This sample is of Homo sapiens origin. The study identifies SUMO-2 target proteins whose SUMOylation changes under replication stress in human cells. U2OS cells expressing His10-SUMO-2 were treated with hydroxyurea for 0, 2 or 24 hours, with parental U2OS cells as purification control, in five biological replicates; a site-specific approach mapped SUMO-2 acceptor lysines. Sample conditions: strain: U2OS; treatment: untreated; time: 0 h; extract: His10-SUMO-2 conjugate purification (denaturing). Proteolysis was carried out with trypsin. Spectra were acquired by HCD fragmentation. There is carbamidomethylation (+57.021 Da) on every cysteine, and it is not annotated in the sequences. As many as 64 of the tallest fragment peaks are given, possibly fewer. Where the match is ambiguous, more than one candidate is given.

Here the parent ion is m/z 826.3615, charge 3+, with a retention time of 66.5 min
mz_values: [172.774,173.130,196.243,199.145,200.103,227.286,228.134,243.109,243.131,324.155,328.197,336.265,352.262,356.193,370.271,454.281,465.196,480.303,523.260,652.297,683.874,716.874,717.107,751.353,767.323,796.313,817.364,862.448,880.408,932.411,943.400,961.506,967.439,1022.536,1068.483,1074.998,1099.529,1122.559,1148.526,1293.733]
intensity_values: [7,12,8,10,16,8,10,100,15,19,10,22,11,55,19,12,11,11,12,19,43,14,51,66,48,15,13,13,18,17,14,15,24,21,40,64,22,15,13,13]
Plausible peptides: {"(carb)-AQIEEPDPPEMETSLDSSEMAK": "probable, 90%"}
Elemental formula: C101H161N25O43S2 | Error: +0.2 ppm | Share of listed intensity explained: 39% | Bonds covered: 8 of 21 | Observed mass: 2476.063 Da
Annotated peaks:
243.109: b2
356.193: b3
767.323: y7
1068.483: y10
967.439: y9
324.155: int(PPE)
652.297: y6
880.408: y8
932.411: y17²⁺
817.364: y15-H2O²⁺
328.197: a3